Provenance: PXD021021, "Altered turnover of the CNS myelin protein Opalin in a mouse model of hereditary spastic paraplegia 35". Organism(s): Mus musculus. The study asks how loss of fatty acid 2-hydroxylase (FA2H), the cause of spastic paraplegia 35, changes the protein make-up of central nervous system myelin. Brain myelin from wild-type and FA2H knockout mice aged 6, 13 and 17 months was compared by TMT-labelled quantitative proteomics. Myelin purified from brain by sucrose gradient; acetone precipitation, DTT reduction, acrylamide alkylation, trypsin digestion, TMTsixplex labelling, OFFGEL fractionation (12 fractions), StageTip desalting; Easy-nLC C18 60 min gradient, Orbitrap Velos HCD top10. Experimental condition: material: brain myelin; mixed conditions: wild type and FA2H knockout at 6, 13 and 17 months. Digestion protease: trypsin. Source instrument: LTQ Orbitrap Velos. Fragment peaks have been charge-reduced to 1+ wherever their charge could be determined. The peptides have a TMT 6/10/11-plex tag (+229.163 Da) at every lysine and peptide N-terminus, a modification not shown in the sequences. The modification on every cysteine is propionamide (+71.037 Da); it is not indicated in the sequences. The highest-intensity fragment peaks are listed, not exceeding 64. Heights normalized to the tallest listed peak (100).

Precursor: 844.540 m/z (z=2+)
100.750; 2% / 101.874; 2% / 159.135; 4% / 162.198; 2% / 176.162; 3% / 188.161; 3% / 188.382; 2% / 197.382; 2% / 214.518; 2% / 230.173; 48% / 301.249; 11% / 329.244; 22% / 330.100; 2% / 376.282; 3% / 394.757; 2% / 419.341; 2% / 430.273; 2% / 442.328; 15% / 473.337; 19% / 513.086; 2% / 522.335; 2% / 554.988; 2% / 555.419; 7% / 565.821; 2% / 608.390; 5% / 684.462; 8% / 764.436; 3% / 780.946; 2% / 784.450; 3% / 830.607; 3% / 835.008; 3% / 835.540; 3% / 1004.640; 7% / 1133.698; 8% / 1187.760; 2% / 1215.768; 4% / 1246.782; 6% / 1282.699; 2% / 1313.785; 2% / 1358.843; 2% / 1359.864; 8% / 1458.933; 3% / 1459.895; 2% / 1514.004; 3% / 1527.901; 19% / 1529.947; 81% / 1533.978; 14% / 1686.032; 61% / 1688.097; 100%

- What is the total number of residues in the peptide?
  Residue count: 8.

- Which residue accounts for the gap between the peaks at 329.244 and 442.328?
  The peaks are 113.084 apart, matching leucine or isoleucine (L/I) with residue mass 113.084.

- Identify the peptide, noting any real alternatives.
  VIIECKPK
Conf.: 99%

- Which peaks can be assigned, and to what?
  y1 (376.282), y2 (473.337), y3 (830.607), y4 (1004.640), y5 (1133.698), y6 (1246.782), y7 (1359.864), b1 (329.244), b2 (442.328), b3 (555.419), b4 (684.462), b6 (1215.768), b6^2 (608.390), a1 (301.249), parent-H2O^2 (835.540), parent (1688.097), intact tag (230.173)

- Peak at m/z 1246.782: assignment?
  You are looking at y6 at m/z 1246.782, which corresponds to the last 6 residues (IECKPK), charge 1+.

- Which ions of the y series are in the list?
  y1, y2, y3, y4, y5, y6 and y7.

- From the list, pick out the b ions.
  b1, b2, b3, b4 and b6.